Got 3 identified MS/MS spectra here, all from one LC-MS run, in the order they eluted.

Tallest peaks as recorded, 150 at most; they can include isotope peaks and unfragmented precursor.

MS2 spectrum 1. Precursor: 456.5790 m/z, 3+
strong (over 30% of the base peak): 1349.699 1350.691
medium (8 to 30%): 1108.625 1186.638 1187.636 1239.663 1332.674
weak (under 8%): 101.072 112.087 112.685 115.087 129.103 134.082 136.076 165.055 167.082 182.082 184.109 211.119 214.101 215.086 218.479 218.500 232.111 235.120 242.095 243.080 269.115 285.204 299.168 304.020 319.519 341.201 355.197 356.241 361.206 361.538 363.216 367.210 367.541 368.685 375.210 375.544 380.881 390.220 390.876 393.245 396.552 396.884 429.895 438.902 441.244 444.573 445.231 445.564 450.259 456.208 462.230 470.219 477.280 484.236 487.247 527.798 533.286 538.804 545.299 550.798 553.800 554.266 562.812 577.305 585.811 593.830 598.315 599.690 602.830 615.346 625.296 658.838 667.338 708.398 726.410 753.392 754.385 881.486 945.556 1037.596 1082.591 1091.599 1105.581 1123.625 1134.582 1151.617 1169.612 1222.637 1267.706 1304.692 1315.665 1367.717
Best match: QMARKKARESY
Match confidence: 99%
Protein: Clathrin heavy chain 1 (CLTC, Q00610); Taxon: Homo sapiens
Marked peaks:
m/z 182.082: y1
m/z 269.115: y2
m/z 625.296: y5
m/z 753.392: y6
m/z 881.486: y7
m/z 441.244: y7 2+
m/z 1037.596: y8
m/z 1108.625: y9
m/z 1239.663: y10
m/z 487.247: b4
m/z 615.346: b5
m/z 593.830: b10 2+
m/z 368.685: y6-NH3 2+
m/z 1091.599: y9-NH3
m/z 1222.637: y10-NH3
m/z 242.095: b2-H2O
m/z 243.080: b2-NH3
m/z 470.219: b4-NH3
m/z 235.120: b4-H2O 2+
m/z 598.315: b5-NH3
m/z 299.168: b5-H2O 2+
m/z 726.410: b6-NH3
m/z 363.216: b6-H2O 2+
m/z 477.280: b8-NH3 2+
m/z 1082.591: b9-NH3
m/z 101.072: a1
m/z 232.111: a2
m/z 1367.717: p
m/z 356.241: internal ARK
m/z 112.087: imm. R-NH3
m/z 136.076: imm. Y

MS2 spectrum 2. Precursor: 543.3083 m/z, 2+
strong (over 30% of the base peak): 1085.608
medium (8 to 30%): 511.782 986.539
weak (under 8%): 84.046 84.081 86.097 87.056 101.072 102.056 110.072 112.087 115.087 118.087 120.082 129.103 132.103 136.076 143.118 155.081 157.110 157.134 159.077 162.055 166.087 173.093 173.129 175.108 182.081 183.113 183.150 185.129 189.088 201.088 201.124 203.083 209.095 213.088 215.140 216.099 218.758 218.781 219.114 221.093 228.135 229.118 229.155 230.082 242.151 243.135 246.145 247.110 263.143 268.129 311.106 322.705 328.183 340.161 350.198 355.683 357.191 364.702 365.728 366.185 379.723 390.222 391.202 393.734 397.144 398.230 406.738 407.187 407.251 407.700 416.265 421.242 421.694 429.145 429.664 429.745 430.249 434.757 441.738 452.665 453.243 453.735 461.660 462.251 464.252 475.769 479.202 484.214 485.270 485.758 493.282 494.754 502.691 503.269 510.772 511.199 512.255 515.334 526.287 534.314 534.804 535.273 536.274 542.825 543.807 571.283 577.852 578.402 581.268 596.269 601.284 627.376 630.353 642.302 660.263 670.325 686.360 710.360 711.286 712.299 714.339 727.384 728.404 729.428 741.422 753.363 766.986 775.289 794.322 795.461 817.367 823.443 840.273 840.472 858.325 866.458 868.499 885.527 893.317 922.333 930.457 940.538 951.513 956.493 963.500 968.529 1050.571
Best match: AERVDRLQV
Match confidence: 90%
Protein: Actin-binding protein WASF2 (WASF2, Q9Y6W5); Taxon: Homo sapiens
Marked peaks:
m/z 118.087: y1
m/z 246.145: y2
m/z 515.334: y4
m/z 630.353: y5
m/z 729.428: y6
m/z 885.527: y7
m/z 201.088: b2
m/z 357.191: b3
m/z 571.283: b5
m/z 727.384: b6
m/z 840.472: b7
m/z 968.529: b8
m/z 228.135: y2-H2O
m/z 229.118: y2-NH3
m/z 868.499: y7-NH3
m/z 434.757: y7-NH3 2+
m/z 340.161: b3-NH3
m/z 710.360: b6-NH3
m/z 355.683: b6-NH3 2+
m/z 823.443: b7-NH3
m/z 951.513: b8-NH3
m/z 475.769: b8-H2O 2+
m/z 173.093: a2
m/z 940.538: a8
m/z 1085.608: p
m/z 84.046: imm. E-H2O
m/z 86.097: imm. L/I
m/z 101.072: imm. Q
m/z 102.056: imm. E
m/z 112.087: imm. R-NH3

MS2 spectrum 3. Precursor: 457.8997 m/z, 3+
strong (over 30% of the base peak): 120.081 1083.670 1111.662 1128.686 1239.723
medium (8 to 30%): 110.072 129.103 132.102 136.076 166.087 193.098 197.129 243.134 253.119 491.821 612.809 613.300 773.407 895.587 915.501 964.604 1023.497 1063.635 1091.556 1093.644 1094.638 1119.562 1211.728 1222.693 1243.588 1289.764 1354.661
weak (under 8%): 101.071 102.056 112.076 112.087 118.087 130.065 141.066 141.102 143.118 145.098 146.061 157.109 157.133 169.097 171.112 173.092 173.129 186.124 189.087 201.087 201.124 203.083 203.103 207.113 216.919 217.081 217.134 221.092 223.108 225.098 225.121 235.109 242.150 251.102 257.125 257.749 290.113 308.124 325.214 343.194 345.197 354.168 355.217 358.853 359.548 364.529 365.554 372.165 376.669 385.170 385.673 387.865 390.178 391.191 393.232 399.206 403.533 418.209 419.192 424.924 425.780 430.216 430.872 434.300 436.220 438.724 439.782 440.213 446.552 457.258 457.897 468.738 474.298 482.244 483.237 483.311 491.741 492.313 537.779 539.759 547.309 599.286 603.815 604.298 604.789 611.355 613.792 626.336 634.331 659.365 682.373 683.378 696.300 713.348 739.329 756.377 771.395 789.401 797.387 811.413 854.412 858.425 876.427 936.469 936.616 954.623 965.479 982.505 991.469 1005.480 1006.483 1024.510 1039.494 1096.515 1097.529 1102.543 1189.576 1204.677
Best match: KGYSYNIRHSF
Match confidence: 99%
Protein: DNA primase large subunit (PRIM2, P49643); Taxon: Homo sapiens
Marked peaks:
m/z 166.087: y1
m/z 253.119: y2
m/z 390.178: y3
m/z 659.365: y5
m/z 773.407: y6
m/z 936.469: y7
m/z 468.738: y7 2+
m/z 1023.497: y8
m/z 1243.588: y10
m/z 186.124: b2
m/z 436.220: b4
m/z 599.286: b5
m/z 982.505: b8
m/z 1119.562: b9
m/z 235.109: y2-H2O
m/z 372.165: y3-H2O
m/z 756.377: y6-NH3
m/z 1005.480: y8-H2O
m/z 613.300: y10-H2O 2+
m/z 613.792: y10-NH3 2+
m/z 169.097: b2-NH3
m/z 418.209: b4-H2O
m/z 419.192: b4-NH3
m/z 696.300: b6-NH3
m/z 965.479: b8-NH3
m/z 1102.543: b9-NH3
m/z 1189.576: b10-NH3
m/z 457.897: p 3+
m/z 290.113: internal GYS-H2O
m/z 308.124: internal GYS
m/z 110.072: imm. H
m/z 112.087: imm. R-NH3
m/z 120.081: imm. F
m/z 136.076: imm. Y
m/z 1006.483: y8-H2O iso1

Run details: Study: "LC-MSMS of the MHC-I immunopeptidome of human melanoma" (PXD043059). The sample is from Homo sapiens. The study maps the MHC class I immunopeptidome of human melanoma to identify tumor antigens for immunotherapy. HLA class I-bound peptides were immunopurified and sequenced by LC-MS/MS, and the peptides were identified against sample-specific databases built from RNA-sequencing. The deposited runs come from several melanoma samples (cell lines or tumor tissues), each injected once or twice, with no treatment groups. Conditions of this sample: extract: MHC class I immunoprecipitated peptides. Enzyme field: none; sample not digested. Acquisition was done on orbitrap.